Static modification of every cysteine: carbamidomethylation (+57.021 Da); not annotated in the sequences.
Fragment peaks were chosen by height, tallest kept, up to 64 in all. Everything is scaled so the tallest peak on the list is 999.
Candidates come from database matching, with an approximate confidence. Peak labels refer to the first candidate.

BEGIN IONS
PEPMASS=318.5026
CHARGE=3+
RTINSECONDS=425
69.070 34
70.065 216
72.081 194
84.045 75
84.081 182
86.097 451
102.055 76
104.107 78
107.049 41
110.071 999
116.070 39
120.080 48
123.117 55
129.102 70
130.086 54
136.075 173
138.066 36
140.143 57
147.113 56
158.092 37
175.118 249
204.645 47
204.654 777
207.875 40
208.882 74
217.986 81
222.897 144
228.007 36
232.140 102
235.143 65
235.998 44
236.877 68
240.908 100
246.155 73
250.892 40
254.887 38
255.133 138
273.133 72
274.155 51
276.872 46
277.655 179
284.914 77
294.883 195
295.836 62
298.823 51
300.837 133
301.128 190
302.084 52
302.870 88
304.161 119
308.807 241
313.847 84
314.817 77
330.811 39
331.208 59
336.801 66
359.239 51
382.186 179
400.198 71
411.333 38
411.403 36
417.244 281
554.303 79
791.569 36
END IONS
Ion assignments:
110.07,imm H
86.10,imm L/I
417.24,y3
175.12,y1
72.08,imm V
301.13,b2
382.19,b3-H2O
277.66,y4(2+)
136.08,imm Y
304.16,y2
554.30,y4
102.06,imm E
84.05,imm E-H2O
273.13,a2
400.20,b3
158.09,y1-NH3
Rank 1: HYVHLER
Certainty: firm, 99%
Close rivals: none in contention
Modifications: none
Molecular formula: C43H64N14O11
Calculated mass: 952.4879 Da
Share of listed intensity explained: 44%
Cleavages seen: 5 of 6
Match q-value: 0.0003
From protein: Glycogen debranching enzyme (Agl, F8VPN4)
Residues the ladder does not order: H1-Y2

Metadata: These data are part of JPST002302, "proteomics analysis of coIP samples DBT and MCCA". The analysed material came from Mus musculus. Sample conditions: genotype: wild type; treatment: IgG control pull-down. The digesting enzyme was trypsin. Spectra were recorded on Q Exactive using HCD fragmentation.